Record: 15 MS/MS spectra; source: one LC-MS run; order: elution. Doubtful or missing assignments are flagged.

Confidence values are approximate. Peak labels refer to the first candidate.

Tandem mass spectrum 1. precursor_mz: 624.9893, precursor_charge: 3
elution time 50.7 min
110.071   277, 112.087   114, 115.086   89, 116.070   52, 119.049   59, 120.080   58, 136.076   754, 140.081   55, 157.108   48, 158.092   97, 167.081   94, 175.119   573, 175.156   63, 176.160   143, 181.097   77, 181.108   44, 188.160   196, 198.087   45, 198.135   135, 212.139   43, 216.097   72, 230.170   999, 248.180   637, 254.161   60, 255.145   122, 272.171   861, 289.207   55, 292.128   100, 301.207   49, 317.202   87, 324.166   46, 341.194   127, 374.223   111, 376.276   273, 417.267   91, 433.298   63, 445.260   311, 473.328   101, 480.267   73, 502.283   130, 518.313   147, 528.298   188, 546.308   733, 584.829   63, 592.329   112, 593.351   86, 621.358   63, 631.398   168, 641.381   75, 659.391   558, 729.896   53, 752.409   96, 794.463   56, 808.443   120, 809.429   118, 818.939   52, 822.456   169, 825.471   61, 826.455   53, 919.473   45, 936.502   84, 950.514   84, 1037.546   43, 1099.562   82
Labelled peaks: imm(R-17) 112.087, imm(Y) 136.076, y1-18 157.108, y1-17 158.092, y1 175.119, internal-QS-18 198.087, internal-QS 216.097, tag ion 230.170, y2-18 254.161, y2-17 255.145, y2 272.171, a1 289.207, internal-YQ 292.128, b1 317.202, y3-98 341.194, b2 374.223, a3 417.267, b3 445.260, a4 518.313, b4-18 528.298, b4 546.308, p-98^3+ 592.329, a5 631.398, b5-18 641.381, b5 659.391, y13-98^2+ 729.896, b12-98^2+ 752.409, a6 794.463, b6 822.456, y7-98 825.471, b7 950.514, b8 1037.546
Proposed peptide: [+229.1629]-SGATLYQSQLRS[+79.9663]PR (99%)
PTMs: a TMT 6/10/11-plex tag on the N-terminus and phosphorylation on S12
Mass error: +0.2 ppm
Protein: Transcriptional-regulating factor 1 (TRERF1, Q96PN7)
Cleavage: one end was not made by the enzyme
Residues the ladder does not order: Q9-S12

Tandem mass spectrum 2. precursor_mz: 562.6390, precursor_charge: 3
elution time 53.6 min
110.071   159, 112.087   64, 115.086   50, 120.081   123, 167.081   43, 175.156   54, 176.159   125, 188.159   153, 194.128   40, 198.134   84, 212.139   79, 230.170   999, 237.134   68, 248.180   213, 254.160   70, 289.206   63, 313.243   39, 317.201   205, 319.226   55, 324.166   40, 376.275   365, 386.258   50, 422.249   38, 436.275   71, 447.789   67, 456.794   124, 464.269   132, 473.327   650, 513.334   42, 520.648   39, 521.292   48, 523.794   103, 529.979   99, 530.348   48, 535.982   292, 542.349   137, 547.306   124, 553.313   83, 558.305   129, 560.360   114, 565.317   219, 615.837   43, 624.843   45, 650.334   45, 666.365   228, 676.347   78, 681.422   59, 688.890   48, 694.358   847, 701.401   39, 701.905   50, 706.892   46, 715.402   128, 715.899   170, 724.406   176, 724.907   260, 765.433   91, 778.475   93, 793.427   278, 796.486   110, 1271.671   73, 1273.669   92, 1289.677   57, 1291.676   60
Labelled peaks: imm(R-17) 112.087, imm(F) 120.081, tag ion 230.170, internal-PR 254.160, a1 289.206, b1 317.201, y1 376.275, a2 436.275, y6-98^2+ 447.789, b2 464.269, y2 473.327, b7^2+ 523.794, p-98^3+ 529.979, y3-98 542.349, b3-18 547.306, b8-98^2+ 558.305, b3 565.317, a4 666.365, b4-18 676.347, b4 694.358, a5 765.433, b5 793.427
Proposed peptide: [+229.1629]-SFTEVPRS[+79.9663]PK[+229.1629] (99%)
PTMs: a TMT 6/10/11-plex tag on the N-terminus, phosphorylation on S8 and a TMT 6/10/11-plex tag on K10
Mass error: -0.2 ppm
Protein: Supervillin (SVIL, O95425)
Cleavage: one end was not made by the enzyme
Residues the ladder does not order: P6-R7

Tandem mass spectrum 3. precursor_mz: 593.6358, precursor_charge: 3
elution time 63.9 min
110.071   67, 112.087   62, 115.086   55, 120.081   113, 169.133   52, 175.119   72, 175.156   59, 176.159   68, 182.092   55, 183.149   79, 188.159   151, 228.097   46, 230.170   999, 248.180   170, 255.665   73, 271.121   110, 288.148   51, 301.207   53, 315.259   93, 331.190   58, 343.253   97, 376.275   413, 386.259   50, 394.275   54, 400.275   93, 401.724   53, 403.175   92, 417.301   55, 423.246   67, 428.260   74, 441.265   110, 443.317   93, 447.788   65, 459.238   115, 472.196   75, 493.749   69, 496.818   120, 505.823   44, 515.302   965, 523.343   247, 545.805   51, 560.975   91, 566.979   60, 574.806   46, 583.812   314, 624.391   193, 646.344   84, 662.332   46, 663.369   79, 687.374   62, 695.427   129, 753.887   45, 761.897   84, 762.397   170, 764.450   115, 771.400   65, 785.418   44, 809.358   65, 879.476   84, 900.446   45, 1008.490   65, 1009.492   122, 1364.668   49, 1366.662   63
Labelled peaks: imm(R-17) 112.087, imm(F) 120.081, tag ion 230.170, internal-MR 288.148, a1 315.259, b1 343.253, y1 376.275, b2 400.275, b5^2+ 401.724, internal-DMR 403.175, b6^2+ 459.238, b7-98^2+ 493.749, b3 515.302, y2 523.343, p-98^3+ 560.975, y8-98^2+ 583.812, y3 624.391, b4 646.344, y4 695.427, y5-98 764.450, b5-17 785.418, y6-98 879.476, b6-17 900.446
Proposed peptide: [+229.1629]-LGDMRN[+0.9840]S[+79.9663]ATFK[+229.1629] (90%)
PTMs: a TMT 6/10/11-plex tag on the N-terminus, deamidation on N6, phosphorylation on S7 and a TMT 6/10/11-plex tag on K11
Mass error: +0.9 ppm
Protein: Tumor protein D54 (TPD52L2, O43399)
Residues the ladder does not order: none

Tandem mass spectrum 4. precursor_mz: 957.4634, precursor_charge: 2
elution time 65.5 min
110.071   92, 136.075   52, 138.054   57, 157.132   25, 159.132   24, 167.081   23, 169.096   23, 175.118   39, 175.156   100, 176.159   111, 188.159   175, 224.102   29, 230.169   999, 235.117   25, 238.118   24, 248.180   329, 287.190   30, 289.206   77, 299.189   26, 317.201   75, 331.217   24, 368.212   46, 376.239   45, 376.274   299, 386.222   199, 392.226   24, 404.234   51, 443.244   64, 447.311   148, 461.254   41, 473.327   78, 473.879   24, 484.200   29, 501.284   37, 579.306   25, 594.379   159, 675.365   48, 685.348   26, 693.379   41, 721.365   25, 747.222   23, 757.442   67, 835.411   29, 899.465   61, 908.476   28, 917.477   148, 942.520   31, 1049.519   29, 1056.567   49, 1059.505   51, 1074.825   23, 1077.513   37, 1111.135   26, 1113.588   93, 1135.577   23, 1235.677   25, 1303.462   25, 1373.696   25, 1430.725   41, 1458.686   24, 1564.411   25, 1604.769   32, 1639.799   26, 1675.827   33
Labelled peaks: imm(Y) 136.075, tag ion 230.169, a1 289.206, b1 317.201, y1 376.274, b2-98 386.222, b3-98 443.244, y2 447.311, b2 484.200, y3 594.379, y4 757.442, p-98^2+ 908.476, y6 942.520, y8 1056.567, b10-98 1059.505, y9 1113.588, y11 1373.696, y12 1430.725
Proposed peptide: [+229.1629]-SS[+79.9663]GPYGGGGQYFAK[+229.1629] (90%); [+229.1629]-S[+79.9663]SGPYGGGGQYFAK[+229.1629] (5%)
PTMs: a TMT 6/10/11-plex tag on the N-terminus, phosphorylation on S2 and a TMT 6/10/11-plex tag on K14
Mass error: -0.2 ppm
Residues the ladder does not order: P4-Y5, G9-Q10

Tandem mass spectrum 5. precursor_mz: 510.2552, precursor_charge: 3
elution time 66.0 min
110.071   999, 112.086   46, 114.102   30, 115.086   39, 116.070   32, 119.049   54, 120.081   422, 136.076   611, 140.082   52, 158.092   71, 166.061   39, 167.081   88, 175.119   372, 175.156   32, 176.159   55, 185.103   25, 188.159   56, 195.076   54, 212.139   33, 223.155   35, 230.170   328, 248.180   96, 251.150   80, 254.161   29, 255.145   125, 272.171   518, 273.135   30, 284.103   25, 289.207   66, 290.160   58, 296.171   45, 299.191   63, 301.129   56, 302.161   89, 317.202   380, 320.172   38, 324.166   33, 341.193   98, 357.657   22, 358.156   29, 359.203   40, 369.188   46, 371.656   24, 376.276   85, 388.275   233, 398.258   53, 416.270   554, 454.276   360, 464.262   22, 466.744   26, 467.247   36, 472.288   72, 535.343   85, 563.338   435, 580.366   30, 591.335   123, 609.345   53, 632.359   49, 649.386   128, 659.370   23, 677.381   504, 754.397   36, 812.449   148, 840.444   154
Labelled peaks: imm(H) 110.071, imm(R-17) 112.086, imm(F) 120.081, imm(Y) 136.076, y1-17 158.092, y1 175.119, internal-HL-28 223.155, tag ion 230.170, internal-HL 251.150, y2-18 254.161, y2-17 255.145, y2 272.171, internal-YH-28 273.135, a1 289.207, y5-98^2+ 296.171, internal-YH 301.129, b1 317.202, y3-98 341.193, a2 388.275, b2-18 398.258, b2 416.270, y4-98 454.276, a3 535.343, b3 563.338, y5-98 591.335, a4 649.386, b4-18 659.370, b4 677.381, y6-98 754.397, a5 812.449, b5 840.444
Proposed peptide: [+229.1629]-SVFNYHLS[+79.9663]PR (99%)
PTMs: a TMT 6/10/11-plex tag on the N-terminus and phosphorylation on S8
Mass error: -0.0 ppm
Protein: ETS translocation variant 3 (ETV3, P41162)
Cleavage: one end was not made by the enzyme
Residues the ladder does not order: H6-S8

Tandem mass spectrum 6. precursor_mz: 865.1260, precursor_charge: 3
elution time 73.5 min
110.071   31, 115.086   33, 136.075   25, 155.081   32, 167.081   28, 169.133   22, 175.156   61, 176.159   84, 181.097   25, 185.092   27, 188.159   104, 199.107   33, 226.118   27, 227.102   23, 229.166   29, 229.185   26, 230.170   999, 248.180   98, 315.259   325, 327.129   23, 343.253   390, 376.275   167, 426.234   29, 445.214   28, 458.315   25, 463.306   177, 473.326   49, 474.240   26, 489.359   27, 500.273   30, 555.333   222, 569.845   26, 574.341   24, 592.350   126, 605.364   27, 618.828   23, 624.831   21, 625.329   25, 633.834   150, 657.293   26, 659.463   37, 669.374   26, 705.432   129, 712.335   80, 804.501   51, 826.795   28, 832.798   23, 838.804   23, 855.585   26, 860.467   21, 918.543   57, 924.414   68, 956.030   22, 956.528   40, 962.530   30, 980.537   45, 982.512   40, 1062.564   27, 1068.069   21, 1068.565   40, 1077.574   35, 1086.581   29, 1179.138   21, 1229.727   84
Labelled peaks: internal-PS-18 167.081, internal-TP-18 181.097, internal-PS 185.092, internal-TP 199.107, tag ion 230.170, a1 315.259, internal-PN[+0.9840]N 327.129, b1 343.253, y1 376.275, internal-PTIN 426.234, y2 463.306, b3 555.333, y3-18 574.341, y3 592.350, b10-98^2+ 633.834, b4 669.374, y4 705.432, y5 804.501, y6 918.543, y9 1229.727
Proposed peptide: [+229.1629]-LPN[+0.9840]NS[+79.9663]SRPSTPTINVLESK[+229.1629] (90%)
PTMs: a TMT 6/10/11-plex tag on the N-terminus, deamidation on N3, phosphorylation on S5 and a TMT 6/10/11-plex tag on K19
Mass error: -0.2 ppm
Protein: Histone-lysine N-methyltransferase EZH2 (EZH2, Q15910)
Residues the ladder does not order: P2-N3, S5-T10, P11-I13

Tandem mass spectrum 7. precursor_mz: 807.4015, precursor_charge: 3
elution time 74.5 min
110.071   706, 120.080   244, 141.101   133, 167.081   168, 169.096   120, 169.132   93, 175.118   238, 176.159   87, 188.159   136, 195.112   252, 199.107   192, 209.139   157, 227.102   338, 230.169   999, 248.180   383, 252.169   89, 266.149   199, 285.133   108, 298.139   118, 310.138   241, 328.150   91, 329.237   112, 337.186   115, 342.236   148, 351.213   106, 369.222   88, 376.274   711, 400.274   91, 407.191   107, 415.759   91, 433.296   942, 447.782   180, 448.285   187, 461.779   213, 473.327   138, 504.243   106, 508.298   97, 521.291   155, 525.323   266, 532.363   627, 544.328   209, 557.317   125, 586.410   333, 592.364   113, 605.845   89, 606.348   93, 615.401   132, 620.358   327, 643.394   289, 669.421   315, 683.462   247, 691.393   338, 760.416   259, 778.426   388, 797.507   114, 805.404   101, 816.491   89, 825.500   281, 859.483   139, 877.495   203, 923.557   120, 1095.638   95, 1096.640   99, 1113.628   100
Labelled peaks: imm(H) 110.071, imm(F) 120.080, tag ion 230.169, y1 376.274, y2 433.296, b3 521.291, y3 532.363, a4 592.364, b4 620.358, y4 669.421, b5 691.393, b6-18 760.416, b6 778.426, y5 816.491, b7-18 859.483, b7 877.495
Proposed peptide: [+229.1629]-FSGVASVES[+79.9663]SSGEAFHVGK[+229.1629] (50%); [+229.1629]-FSGVASVESSS[+79.9663]GEAFHVGK[+229.1629] (25%); [+229.1629]-FSGVASVESS[+79.9663]SGEAFHVGK[+229.1629] (25%)
Protein: Alpha-2-HS-glycoprotein (AHSG, P12763)

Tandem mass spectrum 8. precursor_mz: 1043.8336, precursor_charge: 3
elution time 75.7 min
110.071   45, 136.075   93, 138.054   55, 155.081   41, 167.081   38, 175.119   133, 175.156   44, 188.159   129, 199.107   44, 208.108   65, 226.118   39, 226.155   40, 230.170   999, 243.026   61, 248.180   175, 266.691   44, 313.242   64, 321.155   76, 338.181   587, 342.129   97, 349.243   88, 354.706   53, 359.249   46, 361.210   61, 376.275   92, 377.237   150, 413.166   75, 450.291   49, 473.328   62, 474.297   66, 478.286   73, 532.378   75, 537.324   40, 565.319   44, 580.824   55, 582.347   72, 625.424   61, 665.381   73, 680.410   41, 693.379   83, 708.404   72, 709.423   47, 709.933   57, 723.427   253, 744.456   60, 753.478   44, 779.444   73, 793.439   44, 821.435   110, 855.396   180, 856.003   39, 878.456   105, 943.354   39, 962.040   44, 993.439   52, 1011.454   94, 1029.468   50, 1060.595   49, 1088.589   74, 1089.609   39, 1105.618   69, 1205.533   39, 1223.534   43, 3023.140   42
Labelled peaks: imm(Y) 136.075, y1 175.119, tag ion 230.170, y2-17 321.155, y2 338.181, a1 349.243, b1 377.237, a2 450.291, b2 478.286, a3 537.324, b3 565.319, internal-GPIK[+229.1629] 625.424, a4 665.381, b4 693.379, b9^2+ 723.427, a5 793.439, b5 821.435, y7 855.396, b12-98^2+ 856.003, b6 878.456, b14-98^2+ 962.040, y9-98 1011.454, a8 1060.595, b8 1088.589, y11-98 1223.534
Proposed peptide: [+229.1629]-FTSQQGPIK[+229.1629]PVS[+79.9663]PN[+0.9840]S[+79.9663]SPFGTDYR (75%); [+229.1629]-FTSQQGPIK[+229.1629]PVS[+79.9663]PNSS[+79.9663]PFGTDYR with an M+1 precursor (10%)
Protein: CTTNBP2 N-terminal-like protein (CTTNBP2NL, Q9P2B4)

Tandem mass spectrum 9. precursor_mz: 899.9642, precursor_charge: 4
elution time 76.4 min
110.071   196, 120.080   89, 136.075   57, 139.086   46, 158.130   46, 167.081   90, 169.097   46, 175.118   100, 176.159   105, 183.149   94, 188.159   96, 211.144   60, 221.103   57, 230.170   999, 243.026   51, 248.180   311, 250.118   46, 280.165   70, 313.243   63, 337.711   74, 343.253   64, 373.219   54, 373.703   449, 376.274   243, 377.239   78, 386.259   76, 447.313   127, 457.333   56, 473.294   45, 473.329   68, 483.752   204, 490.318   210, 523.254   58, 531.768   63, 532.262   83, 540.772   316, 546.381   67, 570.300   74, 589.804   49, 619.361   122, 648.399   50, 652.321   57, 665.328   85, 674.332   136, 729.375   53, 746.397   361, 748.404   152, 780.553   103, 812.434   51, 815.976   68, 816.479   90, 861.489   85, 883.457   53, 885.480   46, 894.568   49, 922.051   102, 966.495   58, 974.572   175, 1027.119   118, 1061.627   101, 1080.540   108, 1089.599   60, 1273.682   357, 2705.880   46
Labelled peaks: imm(H) 110.071, internal-PL-28 183.149, internal-PL 211.144, tag ion 230.170, b5^2+ 373.703, y1 376.274, internal-VK[+229.1629] 457.333, y2-17 473.294, b7-98^2+ 483.752, y2 490.318, b8-98^2+ 540.772, y3 619.361, b5-17 729.375, b5 746.397, y4 748.404, internal-PLLVK[+229.1629] 780.553, y10^2+ 815.976, y10^2+ iso1 816.479, y5 861.489, b6 883.457, y12^2+ 922.051, b7-98 966.495, y6 974.572, y14^2+ 1027.119, y15-98^2+ 1061.627, b8-98 1080.540, y7 1089.599, y9 1273.682
Proposed peptide: [+229.1629]-RTGSDHT[+79.9663]NPTS[+79.9663]PLLVK[+229.1629]PSDLLEENK[+229.1629] with an M+1 precursor (95%)
PTMs: a TMT 6/10/11-plex tag on the N-terminus, phosphorylation on T7, phosphorylation on S11, a TMT 6/10/11-plex tag on K16 and a TMT 6/10/11-plex tag on K25
Protein: RalBP1-associated Eps domain-containing protein 1 (REPS1, Q96D71)
Residues the ladder does not order: R1-D5, T7-S11, P12-L13, L14-V15, P17-S18

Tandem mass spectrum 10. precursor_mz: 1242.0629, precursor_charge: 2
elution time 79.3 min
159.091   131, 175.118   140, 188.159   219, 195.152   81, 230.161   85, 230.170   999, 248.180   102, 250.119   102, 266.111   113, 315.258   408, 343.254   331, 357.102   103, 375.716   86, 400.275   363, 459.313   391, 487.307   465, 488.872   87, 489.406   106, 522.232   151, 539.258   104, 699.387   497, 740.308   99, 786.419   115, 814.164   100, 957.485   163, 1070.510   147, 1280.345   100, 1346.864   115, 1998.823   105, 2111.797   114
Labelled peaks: imm(W) 159.091, y1 175.118, tag ion 230.170, a1 315.258, b1 343.254, b2 400.275, a3 459.313, b3 487.307, y4-17 522.232, y4 539.258, b5 699.387, b6 786.419, y8 1070.510
Proposed peptide: [+229.1629]-LGSPDSTSPSSS[+79.9663]PTFWNYSR with an M+1 precursor (40%); [+229.1629]-LGSPDSTS[+79.9663]PSSSPTFWNYSR with an M+1 precursor (20%); [+229.1629]-LGSPDST[+79.9663]SPSSSPTFWNYSR with an M+1 precursor (10%); [+229.1629]-LGSPDSTSPSS[+79.9663]SPTFWNYSR with an M+1 precursor (5%); another sequence or form (25%)

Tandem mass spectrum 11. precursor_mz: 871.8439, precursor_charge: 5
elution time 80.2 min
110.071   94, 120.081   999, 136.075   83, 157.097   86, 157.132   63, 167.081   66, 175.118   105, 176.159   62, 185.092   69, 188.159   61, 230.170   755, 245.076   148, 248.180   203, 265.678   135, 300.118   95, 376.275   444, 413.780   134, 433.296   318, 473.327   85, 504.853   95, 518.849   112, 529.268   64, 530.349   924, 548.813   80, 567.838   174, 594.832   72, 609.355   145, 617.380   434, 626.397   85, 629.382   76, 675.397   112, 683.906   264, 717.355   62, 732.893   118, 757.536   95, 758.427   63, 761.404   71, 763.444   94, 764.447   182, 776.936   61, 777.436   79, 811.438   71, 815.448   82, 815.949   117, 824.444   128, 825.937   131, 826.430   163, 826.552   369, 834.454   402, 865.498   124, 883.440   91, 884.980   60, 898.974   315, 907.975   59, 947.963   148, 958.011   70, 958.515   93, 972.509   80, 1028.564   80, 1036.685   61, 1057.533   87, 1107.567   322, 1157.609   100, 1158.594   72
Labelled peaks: imm(F) 120.081, imm(Y) 136.075, internal-PS-28 157.097, internal-PS-18 167.081, internal-PS 185.092, tag ion 230.170, internal-ED 245.076, y3^2+ 265.678, internal-PSD 300.118, y1 376.275, b4-98^2+ 413.780, y2 433.296, b6-98^2+ 518.849, y3 530.349, b6^2+ 567.838, b7-18^2+ 609.355, y4 617.380, b8-98^2+ 626.397, b9-98^2+ 683.906, internal-DK[+229.1629]DE 717.355, b9^2+ 732.893, b3 757.536, b10^2+ 761.404, y5 764.447, b11-98^2+ 776.936, b11-98^2+ iso1 777.436, y10^2+ 815.448, y10^2+ iso1 815.949, b11^2+ 825.937, b4-98 826.552, b12-98^2+ 834.454, y6 865.498, b12^2+ 883.440, b13-98^2+ 898.974, b13^2+ 947.963, y13^2+ 958.011, y13^2+ iso1 958.515, b14-98^2+ 972.509, y7 1028.564, b6-98 1036.685, y16^2+ 1107.567, y8 1157.609
Proposed peptide: [+229.1629]-VK[+229.1629]AS[+79.9663]PITNDGEDEFVPSDGLDK[+229.1629]DEYTFSPGK[+229.1629] with an M+1 precursor (99%)
PTMs: a TMT 6/10/11-plex tag on the N-terminus, a TMT 6/10/11-plex tag on K2, phosphorylation on S4, a TMT 6/10/11-plex tag on K22 and a TMT 6/10/11-plex tag on K31
Protein: DNA topoisomerase 2-beta (TOP2B, Q02880)
Residues the ladder does not order: V1-A3, S4-I6, T7-D9, F14-V15, P16-D18, G19-D21, K22-D23

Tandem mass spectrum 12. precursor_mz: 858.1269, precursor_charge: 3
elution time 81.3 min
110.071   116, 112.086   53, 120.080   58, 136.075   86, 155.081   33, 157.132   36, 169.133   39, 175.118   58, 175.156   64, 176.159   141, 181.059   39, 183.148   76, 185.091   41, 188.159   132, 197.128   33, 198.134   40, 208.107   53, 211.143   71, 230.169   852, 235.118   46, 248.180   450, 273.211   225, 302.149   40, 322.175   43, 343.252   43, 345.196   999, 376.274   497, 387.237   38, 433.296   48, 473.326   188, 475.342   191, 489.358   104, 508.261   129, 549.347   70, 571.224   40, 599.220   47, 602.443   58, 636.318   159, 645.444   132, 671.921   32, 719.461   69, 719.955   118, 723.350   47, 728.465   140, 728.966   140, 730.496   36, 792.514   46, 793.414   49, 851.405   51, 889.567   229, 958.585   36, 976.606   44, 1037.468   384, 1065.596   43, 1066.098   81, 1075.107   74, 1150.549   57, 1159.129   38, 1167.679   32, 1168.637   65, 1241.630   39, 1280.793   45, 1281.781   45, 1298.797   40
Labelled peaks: imm(R-17) 112.086, imm(F) 120.080, imm(Y) 136.075, tag ion 230.169, internal-PFG 302.149, b1 345.196, y1 376.274, y2 475.342, y4 645.444, y10^2+ 671.921, y11-18^2+ 719.461, y11-17^2+ 719.955, y11^2+ 728.465, y11^2+ iso1 728.966, y5 792.514, y6 889.567, y7-18 958.585, y7 976.606
Proposed peptide: [+229.1629]-N[+0.9840]Y[+79.9663]QSQADIPIRSPFGIVK[+229.1629] (65%); [+229.1629]-NYQS[+79.9663]QADIPIRSPFGIVK[+229.1629] with an M+1 precursor (10%); [+229.1629]-NY[+79.9663]QSQADIPIRSPFGIVK[+229.1629] with an M+1 precursor (10%)
Protein: Zinc finger protein 638 (ZNF638, Q14966)

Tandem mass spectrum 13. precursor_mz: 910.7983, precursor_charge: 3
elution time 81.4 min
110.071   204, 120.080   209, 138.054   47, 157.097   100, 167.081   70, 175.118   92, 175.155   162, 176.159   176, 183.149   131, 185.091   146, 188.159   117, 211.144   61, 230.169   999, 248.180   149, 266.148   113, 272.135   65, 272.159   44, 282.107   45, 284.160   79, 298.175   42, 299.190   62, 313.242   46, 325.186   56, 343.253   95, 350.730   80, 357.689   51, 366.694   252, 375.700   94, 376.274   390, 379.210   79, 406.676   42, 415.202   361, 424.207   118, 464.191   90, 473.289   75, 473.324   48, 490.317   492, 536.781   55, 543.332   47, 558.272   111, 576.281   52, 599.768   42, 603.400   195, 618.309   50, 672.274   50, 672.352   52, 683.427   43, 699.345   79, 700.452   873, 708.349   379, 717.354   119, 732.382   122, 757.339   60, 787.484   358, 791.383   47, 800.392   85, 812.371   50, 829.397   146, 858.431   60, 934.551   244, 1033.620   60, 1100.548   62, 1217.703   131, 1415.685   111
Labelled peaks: imm(F) 120.080, internal-PS-28 157.097, internal-PS-18 167.081, internal-PL-28 183.149, internal-PS 185.091, internal-PL 211.144, tag ion 230.169, internal-PSV-18 266.148, internal-DR 272.135, internal-PSV 284.160, internal-SPL 298.175, internal-PLN 325.186, y4^2+ 350.730, b5-18^2+ 357.689, b5^2+ 366.694, y1 376.274, b6-18^2+ 415.202, b6^2+ 424.207, y2-17 473.289, y2 490.317, b4-18 558.272, b4 576.281, b9^2+ 599.768, y3 603.400, y4-17 683.427, y4 700.452, b12-98^2+ 708.349, b5 732.382, b12^2+ 757.339, y5 787.484, b14-98^2+ 800.392, b6-18 829.397, y6 934.551, y7 1033.620, b9-98 1100.548, y9 1217.703, b12-98 1415.685
Proposed peptide: [+229.1629]-SGSDRN[+0.9840]S[+79.9663]AILSDPSVFSPLNK[+229.1629] (90%)
PTMs: a TMT 6/10/11-plex tag on the N-terminus, deamidation on N6, phosphorylation on S7 and a TMT 6/10/11-plex tag on K21
Mass error: +1.9 ppm
Protein: Histone-lysine N-methyltransferase 2A (KMT2A, Q03164)
Residues the ladder does not order: S1-D4, S7-I9, L10-D12, P13-S14

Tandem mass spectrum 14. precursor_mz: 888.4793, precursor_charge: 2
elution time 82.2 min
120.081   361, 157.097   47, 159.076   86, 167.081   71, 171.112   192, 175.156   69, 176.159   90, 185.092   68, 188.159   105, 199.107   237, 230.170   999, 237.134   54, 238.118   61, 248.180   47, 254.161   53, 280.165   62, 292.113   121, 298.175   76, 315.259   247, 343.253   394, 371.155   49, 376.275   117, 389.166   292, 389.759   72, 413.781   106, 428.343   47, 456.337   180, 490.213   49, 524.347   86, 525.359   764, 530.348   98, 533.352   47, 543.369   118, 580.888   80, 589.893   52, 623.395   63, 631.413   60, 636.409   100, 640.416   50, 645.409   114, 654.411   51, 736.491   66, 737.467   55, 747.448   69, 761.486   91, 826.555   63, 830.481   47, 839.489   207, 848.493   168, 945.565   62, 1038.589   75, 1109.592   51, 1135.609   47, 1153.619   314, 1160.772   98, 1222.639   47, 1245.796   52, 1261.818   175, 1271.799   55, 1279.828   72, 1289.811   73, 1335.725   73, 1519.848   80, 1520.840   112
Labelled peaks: tag ion 230.170, internal-PSL-18 280.165, y3 292.113, internal-PSL 298.175, a1 315.259, b1 343.253, y4-18 371.155, y4 389.166, a2 428.343, b2 456.337, y5 490.213, b3-98 525.359, b10-98^2+ 645.409, p-98^2+ 839.489, y11-18 1135.609, y11 1153.619, y12-98 1222.639, b10-98 1289.811, y13-98 1335.725
Proposed peptide: [+229.1629]-LLS[+79.9663]PRPSLLTPTGD (75%); [+229.1629]-LLSPRPSLLT[+79.9663]PTGD (10%); another sequence or form (15%)
Protein: Nuclear receptor corepressor 2 (NCOR2, Q9Y618)

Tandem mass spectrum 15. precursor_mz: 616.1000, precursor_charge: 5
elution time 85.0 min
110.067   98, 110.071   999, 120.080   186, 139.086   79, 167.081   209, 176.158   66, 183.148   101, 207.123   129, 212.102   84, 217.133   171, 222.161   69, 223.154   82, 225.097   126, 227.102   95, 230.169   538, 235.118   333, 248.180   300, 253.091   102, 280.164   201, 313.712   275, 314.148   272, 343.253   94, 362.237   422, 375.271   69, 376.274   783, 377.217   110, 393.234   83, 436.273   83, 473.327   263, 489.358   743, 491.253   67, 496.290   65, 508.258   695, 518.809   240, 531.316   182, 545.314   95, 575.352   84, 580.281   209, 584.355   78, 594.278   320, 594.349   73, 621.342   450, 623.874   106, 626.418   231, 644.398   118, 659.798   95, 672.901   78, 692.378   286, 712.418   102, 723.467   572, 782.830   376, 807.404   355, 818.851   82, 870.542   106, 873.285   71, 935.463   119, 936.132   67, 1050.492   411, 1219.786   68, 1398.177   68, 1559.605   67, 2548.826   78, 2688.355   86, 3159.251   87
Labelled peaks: imm(H) 110.071, imm(F) 120.080, internal-PH-28 207.123, internal-DH-28 225.097, tag ion 230.169, internal-PH 235.118, internal-DH 253.091, y3^2+ 313.712, y4^2+ 362.237, y1 376.274, b1 393.234, y2 489.358, b2 508.258, y7-98^2+ 518.809, y8-98^2+ 575.352, b8^2+ 594.278, b3 621.342, y9-98^2+ 623.874, y3 626.418, b9^2+ 659.798, b4 692.378, y4 723.467, b11^2+ 782.830, b5 807.404, y5 870.542, b6 935.463, b7 1050.492
Proposed peptide: [+229.1629]-YDLAN[+0.9840]QDHMMDAPPLS[+79.9663]PFPHIK[+229.1629] (90%)
PTMs: a TMT 6/10/11-plex tag on the N-terminus, deamidation on N5, phosphorylation on S16 and a TMT 6/10/11-plex tag on K22
Mass error: -0.2 ppm
Protein: Retinoblastoma-like protein 1 (RBL1, P28749)
Residues the ladder does not order: M10-D11, A12-P17

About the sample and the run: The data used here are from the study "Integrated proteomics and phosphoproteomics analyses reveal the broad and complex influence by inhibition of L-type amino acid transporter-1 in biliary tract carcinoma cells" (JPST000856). The sample comes from Homo sapiens. Protein digestion was performed with trypsin. Instrument used: Q Exactive.